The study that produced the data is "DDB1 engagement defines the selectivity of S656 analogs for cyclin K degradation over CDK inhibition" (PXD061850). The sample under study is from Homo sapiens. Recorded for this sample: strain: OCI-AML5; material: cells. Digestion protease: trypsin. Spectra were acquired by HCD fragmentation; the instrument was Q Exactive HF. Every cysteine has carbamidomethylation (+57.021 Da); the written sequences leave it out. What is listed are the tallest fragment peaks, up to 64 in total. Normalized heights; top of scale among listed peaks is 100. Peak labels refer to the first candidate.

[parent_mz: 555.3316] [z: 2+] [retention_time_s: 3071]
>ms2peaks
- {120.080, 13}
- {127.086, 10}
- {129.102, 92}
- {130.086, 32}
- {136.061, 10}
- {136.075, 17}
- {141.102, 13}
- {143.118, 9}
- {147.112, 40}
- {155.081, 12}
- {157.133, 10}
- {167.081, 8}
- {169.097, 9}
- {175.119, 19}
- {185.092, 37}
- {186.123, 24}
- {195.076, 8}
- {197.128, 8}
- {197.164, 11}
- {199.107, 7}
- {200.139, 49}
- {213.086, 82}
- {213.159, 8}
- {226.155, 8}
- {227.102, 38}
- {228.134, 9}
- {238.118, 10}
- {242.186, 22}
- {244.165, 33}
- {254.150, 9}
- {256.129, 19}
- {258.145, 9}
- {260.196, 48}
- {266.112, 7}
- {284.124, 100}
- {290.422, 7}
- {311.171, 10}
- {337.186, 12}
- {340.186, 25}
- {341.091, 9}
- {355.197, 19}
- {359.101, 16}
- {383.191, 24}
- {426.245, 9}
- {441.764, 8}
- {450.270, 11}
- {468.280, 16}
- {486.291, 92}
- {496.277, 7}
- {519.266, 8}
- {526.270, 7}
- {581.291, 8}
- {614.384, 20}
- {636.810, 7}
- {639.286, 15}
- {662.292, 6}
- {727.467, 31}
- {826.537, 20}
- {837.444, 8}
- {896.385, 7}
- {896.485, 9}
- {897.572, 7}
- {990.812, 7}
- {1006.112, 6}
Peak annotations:
y1-H2O	129.102
y1-NH3	130.086
y1	147.112
a2	185.092
b2-H2O	195.076
int. PE-CO	199.107
b2	213.086
int. VL	213.159
int. KP	226.155
int. PE	227.102
int. GAV	228.134
y2-H2O	242.186
a3	256.129
y2	260.196
b3-H2O	266.112
b3	284.124
int. PEL	340.186
a4	355.197
b4	383.191
y4-H2O	468.280
y4	486.291
b5	496.277
y5	614.384
y6	727.467
y7	826.537
y8	897.572
Best hit: [+26.0157]-EGAVLKPELK, 85%; else something unlisted, 15%
Modified residues: an acetaldehyde adduct on the N-terminus | Calculated monoisotopic mass: 1108.6492 Da | Bond coverage: 7 of 9 | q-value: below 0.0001 | Source protein: Proteasome adapter and scaffold protein ECM29 (ECPAS, Q5VYK3) | Protein's organism: Homo sapiens | Observed mass: 1108.649 Da